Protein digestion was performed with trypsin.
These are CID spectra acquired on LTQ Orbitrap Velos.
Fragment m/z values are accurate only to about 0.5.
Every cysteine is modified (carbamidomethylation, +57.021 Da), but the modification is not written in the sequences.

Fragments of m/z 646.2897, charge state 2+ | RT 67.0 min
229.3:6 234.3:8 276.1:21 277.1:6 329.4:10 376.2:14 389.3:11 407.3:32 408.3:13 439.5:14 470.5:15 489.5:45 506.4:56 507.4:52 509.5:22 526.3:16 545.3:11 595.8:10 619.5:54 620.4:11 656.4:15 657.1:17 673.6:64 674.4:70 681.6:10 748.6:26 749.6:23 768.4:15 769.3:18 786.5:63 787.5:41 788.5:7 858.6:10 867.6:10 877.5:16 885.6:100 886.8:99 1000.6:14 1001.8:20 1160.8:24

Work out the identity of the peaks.
407.3: y3 +DCI | 506.4: y4 +V | 619.5: y5 +I | 748.6: y6 +E | 877.5: y7 +E | 673.6: b6 | 786.5: b7 +I | 885.6: b8 +V | 1000.6: b9 +D | 1160.8: b10 +C | 389.3: y3-H2O | 526.3: b5-H2O | 867.6: b8-H2O | 620.4: y5 13C | 787.5: b7 13C

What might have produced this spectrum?
SEPTEEIVDCI (very strong, 99%)